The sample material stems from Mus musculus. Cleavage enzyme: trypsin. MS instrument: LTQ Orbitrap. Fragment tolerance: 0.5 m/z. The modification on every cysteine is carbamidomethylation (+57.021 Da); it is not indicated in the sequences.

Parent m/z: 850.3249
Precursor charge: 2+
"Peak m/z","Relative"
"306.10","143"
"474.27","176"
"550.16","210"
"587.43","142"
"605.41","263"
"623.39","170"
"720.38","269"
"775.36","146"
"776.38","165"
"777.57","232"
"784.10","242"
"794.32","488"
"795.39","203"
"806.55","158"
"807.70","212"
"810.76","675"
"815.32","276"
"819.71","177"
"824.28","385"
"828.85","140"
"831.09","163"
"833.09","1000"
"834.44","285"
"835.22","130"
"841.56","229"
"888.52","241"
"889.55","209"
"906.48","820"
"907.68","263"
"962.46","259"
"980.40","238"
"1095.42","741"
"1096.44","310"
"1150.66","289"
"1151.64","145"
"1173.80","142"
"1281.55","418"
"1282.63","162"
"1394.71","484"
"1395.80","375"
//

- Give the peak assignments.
  550.16: y5
794.32: y7 +DE
980.40: y9 +GE
1095.42: y10 +D
1281.55: y12 +SV
605.41: b6
720.38: b7 +D
777.57: b8 +G
906.48: b9 +E
1150.66: b11 +DE
776.38: y7-H2O
962.46: y9-H2O
587.43: b6-H2O
888.52: b9-H2O
306.10: y3 or b3
1394.71: y13 or b13
841.56: precursor-H2O(2+)
795.39: y7 13C
907.68: b9 13C
1096.44: y10 13C
1151.64: b11 13C
1282.63: y12 13C

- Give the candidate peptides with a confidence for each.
  YAALSVDGEDEDEGDD (0.99)

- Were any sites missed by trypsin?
  None were missed.

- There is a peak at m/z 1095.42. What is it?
  The identity of the m/z 1095.42 peak is y10: the last 10 residues (DGEDEDEGDD), charge 1+.

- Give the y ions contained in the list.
  y5, y7, y9, y10 and y12.